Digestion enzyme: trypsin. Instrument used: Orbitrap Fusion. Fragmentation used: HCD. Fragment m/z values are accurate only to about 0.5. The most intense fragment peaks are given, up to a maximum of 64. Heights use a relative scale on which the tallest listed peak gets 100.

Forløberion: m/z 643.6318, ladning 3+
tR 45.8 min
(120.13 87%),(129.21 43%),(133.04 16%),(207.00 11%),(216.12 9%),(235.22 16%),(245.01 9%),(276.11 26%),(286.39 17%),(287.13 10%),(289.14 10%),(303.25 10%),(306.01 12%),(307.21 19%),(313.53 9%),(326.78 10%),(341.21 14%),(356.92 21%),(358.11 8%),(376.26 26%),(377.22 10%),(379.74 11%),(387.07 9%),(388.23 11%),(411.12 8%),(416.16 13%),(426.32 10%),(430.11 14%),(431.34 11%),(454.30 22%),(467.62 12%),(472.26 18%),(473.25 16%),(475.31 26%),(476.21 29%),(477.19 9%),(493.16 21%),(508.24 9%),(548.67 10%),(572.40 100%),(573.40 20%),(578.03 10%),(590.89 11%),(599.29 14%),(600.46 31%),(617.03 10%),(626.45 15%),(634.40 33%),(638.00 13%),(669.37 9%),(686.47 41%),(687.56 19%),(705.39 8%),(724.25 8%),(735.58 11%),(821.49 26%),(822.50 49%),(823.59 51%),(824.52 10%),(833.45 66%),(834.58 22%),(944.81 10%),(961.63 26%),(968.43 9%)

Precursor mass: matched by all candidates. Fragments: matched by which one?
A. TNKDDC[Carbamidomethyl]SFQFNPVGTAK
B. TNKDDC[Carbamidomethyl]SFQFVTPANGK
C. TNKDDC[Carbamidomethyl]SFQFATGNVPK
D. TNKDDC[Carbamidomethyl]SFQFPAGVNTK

Candidate A, TNKDDC[Carbamidomethyl]SFQFNPVGTAK.

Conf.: 99%
Fragment ions:
376.26  y4+
475.31  y5+
572.40  y6+
686.47  y7+
833.45  y8+
961.63  y9+
216.12  b2+
968.43  b8+
129.21  y1-H2O+
669.37  y7-NH3+ or y12-H2O++
638.00  prec-H2O+++
120.13  immonium F
573.40  y6+ M+1
687.56  y7+ M+1
834.58  y8+ M+1